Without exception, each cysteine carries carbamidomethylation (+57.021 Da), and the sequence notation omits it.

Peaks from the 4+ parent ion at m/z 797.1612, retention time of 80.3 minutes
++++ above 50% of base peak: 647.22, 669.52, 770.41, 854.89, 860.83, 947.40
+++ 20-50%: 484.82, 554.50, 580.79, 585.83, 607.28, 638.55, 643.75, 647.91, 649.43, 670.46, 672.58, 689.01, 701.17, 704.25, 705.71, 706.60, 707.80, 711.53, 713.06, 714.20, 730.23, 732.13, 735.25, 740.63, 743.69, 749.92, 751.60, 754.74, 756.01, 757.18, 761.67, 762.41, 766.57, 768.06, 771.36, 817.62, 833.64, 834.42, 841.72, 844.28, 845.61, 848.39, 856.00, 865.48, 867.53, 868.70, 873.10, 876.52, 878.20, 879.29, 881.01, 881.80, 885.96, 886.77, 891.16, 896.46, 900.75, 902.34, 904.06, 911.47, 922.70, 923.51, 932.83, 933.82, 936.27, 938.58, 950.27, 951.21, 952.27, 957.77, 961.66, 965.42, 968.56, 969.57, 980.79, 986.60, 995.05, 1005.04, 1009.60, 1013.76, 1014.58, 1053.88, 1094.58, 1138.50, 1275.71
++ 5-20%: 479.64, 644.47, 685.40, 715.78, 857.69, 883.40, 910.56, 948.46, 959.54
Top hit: (fo)-YLSSQPSIQKPEVFFLPDLPTTPYFSR, 0.55 or YLS(fo)SQPSIQKPEVFFLPDLPTTPYFSR, 0.15 or YLSS(fo)QPSIQKPEVFFLPDLPTTPYFSR, 0.15 or none of these, 0.15
These differ only in where the modification sits.
Explained peaks (best match): 860.83 = y22+++, 947.40 = b16++, 669.52 = y5, 770.41 = y6, 761.67 = y19+++, 968.56 = y8, 965.42 = y16++, 743.69 = b13++, 771.36 = y6 isotope, 670.46 = y5 isotope, 1013.76 = y17++, 607.28 = b5, 1275.71 = y11-H2O, 704.25 = b6 or y12++, 900.75 = y15++

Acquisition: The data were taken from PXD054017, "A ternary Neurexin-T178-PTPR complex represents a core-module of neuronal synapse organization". Organisms in this study: Mus musculus and Rattus norvegicus. Experimental condition: material: brain membrane fraction; treatment: affinity purification with anti-GBRG2; method: Orbitrap Elite, CID top10. Protease for the digest: trypsin. The fragment scans are low resolution (about ±0.5 m/z).